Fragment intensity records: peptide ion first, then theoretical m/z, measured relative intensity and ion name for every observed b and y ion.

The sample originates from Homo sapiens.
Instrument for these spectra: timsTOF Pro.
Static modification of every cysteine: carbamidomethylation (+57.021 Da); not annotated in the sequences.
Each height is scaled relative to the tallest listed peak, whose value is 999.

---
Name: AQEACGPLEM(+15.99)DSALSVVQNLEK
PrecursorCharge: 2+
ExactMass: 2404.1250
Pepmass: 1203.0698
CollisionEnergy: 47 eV
MZ: [389.239, 400.183, 503.282, 560.213, 617.235, 631.341, 730.409, 827.372, 916.510, 1029.594, 1187.663, 1218.477, 1305.509, 1376.546, 1449.725]
abundance: [654, 369, 119, 131, 500, 535, 488, 619, 999, 856, 262, 250, 119, 297, 297]
annotation: ["y3", "b4", "y4", "b5", "b6", "y5", "y6", "b8", "y8", "y9", "y11", "b11", "b12", "b13", "y13"]

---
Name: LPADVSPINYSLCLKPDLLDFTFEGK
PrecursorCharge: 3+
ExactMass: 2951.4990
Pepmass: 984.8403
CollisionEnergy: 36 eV
MZ: [211.144, 282.181, 333.177, 397.208, 496.277, 581.293, 583.309, 705.369, 728.361, 843.388, 907.488, 1023.516, 1070.552, 1113.080, 1137.080, 1185.606, 1186.614, 1229.122, 1371.688, 1420.215]
abundance: [568, 116, 631, 957, 999, 526, 736, 337, 494, 568, 105, 547, 547, 852, 620, 368, 126, 820, 284, 662]
annotation: ["b2", "b3", "y3", "b4", "b5", "y5", "b6", "y12++", "y6", "y7", "b9", "y17++", "b10", "b20++", "y19++", "y20++", "b21++", "y21++", "y24++", "y25++"]

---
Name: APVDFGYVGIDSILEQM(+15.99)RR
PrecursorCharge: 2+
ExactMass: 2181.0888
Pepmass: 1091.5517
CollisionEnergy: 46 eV
MZ: [383.193, 530.261, 587.282, 606.314, 735.357, 750.346, 848.441, 849.414, 906.436, 961.525, 1019.520, 1048.557, 1134.547, 1163.584, 1447.747]
abundance: [999, 235, 335, 294, 159, 388, 276, 429, 59, 159, 306, 364, 311, 288, 212]
annotation: ["b4", "b5", "b6", "y4", "y5", "b7", "y6", "b8", "b9", "y7", "b10", "y8", "b11", "y9", "b14"]

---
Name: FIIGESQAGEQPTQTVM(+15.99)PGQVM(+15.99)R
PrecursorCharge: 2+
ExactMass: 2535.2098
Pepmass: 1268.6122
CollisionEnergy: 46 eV
MZ: [322.154, 421.223, 560.308, 606.303, 647.340, 703.356, 775.398, 846.436, 850.391, 903.457, 949.459, 1032.500, 1050.507, 1160.558, 1279.613, 1376.666]
abundance: [695, 305, 804, 670, 171, 792, 767, 414, 999, 439, 914, 341, 877, 244, 268, 573]
annotation: ["y2", "y3", "b5", "y5", "b6", "y6", "b7", "b8", "y7", "b9", "y8", "b10", "y9", "b11", "y11", "y12"]

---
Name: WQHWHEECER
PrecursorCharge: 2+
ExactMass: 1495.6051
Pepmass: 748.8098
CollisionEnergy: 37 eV
MZ: [452.204, 638.283, 722.277, 859.336, 1045.416]
abundance: [888, 333, 999, 736, 874]
annotation: ["b3", "b4", "y5", "y6", "y7"]

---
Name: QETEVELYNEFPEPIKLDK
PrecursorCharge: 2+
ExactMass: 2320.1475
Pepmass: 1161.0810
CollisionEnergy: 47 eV
MZ: [258.108, 262.140, 359.156, 375.224, 488.199, 503.319, 587.267, 713.456, 716.310, 829.394, 939.551, 992.457, 1086.619, 1215.662, 1235.543, 1492.768]
abundance: [387, 999, 674, 837, 275, 849, 724, 774, 762, 137, 275, 412, 537, 425, 699, 125]
annotation: ["b2", "y2", "b3", "y3", "b4", "y4", "b5", "y6", "b6", "b7", "y8", "b8", "y9", "y10", "b10", "y12"]

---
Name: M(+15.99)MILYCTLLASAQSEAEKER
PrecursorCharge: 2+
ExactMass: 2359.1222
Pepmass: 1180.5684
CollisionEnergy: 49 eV
MZ: [392.167, 505.251, 561.299, 632.336, 668.315, 761.379, 848.411, 929.393, 976.469, 1042.477, 1047.506, 1134.539, 1205.576, 1226.598, 1318.660]
abundance: [907, 578, 385, 999, 312, 110, 449, 449, 229, 257, 431, 394, 229, 330, 247]
annotation: ["b3", "b4", "y4", "y5", "b5", "y6", "y7", "b7", "y8", "b8", "y9", "y10", "y11", "b10", "y12"]

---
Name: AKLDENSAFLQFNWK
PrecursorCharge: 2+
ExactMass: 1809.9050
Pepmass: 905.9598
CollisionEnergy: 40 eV
MZ: [313.223, 333.192, 428.250, 447.235, 557.293, 594.303, 671.336, 722.362, 758.368, 829.405, 835.446, 976.473, 982.515, 1053.552, 1089.557, 1140.584, 1217.616, 1254.627, 1478.727, 1498.696]
abundance: [605, 631, 561, 692, 333, 999, 745, 228, 517, 368, 622, 193, 105, 579, 333, 315, 193, 447, 88, 359]
annotation: ["b3", "y2", "b4", "y3", "b5", "y4", "b6", "y5", "b7", "b8", "y6", "b9", "y7", "y8", "b10", "y9", "b11", "y10", "b13", "y12"]

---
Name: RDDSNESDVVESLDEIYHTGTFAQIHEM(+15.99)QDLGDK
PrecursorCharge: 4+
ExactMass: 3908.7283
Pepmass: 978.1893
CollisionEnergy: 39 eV
MZ: [262.140, 319.161, 432.245, 509.707, 544.737, 559.241, 623.763, 667.279, 717.280, 822.366, 853.396, 903.920, 919.339, 951.409, 1018.407, 1052.459, 1117.476, 1175.044, 1201.552, 1232.558, 1411.641, 1648.764]
abundance: [478, 662, 130, 673, 966, 706, 358, 510, 521, 467, 348, 695, 673, 391, 380, 608, 228, 999, 803, 282, 337, 478]
annotation: ["y2", "y3", "y4", "b9++", "y9++", "b10++", "b11++", "b12++", "b6", "y7", "y15++", "y16++", "b8", "y8", "b9", "b18++", "b10", "y20++", "y10", "y21++", "b25++", "y14"]

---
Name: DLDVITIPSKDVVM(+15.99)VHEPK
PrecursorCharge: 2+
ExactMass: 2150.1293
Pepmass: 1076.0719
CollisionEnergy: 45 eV
MZ: [244.166, 344.145, 443.214, 510.267, 556.298, 609.336, 657.345, 756.371, 770.429, 954.508, 954.514, 1082.609, 1381.714, 1494.798]
abundance: [999, 548, 597, 463, 292, 597, 609, 122, 621, 329, 999, 122, 573, 256]
annotation: ["y2", "b3", "b4", "y4", "b5", "y5", "b6", "y6", "b7", "y8", "b9", "b10", "y12", "y13"]